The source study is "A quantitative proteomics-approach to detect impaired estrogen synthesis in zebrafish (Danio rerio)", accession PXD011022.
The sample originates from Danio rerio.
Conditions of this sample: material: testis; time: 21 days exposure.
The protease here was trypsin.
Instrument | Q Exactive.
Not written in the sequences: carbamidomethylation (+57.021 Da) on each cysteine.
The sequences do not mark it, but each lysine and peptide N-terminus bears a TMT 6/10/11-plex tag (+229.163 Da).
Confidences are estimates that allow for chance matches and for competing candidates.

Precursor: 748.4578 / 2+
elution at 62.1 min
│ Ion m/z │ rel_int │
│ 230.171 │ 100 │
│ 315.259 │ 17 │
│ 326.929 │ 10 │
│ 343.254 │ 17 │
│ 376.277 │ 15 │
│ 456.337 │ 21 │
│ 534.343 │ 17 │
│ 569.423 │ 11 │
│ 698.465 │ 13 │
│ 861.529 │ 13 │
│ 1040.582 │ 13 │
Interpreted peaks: tag ion (230.171); a1+ (315.259); b1+ (343.254); y1+ (376.277); b2+ (456.337); y3+ (534.343); b3+ (569.423); b4+ (698.465); b5+ (861.529); y7+ (1040.582)
Suggested sequence: LLLEYTGTK
Conf.: very high, 99%
Not ruled out: none close
Modifications: only the fixed ones | Chemical formula: C64[13C]8H120N12[15N]2O19 | Precursor mass error: -3.5 ppm | Explained intensity: 96% | Bonds covered: 7 of 8 | Precursor neutral mass: 1494.901 Da | Order not shown by the fragments: G7-T8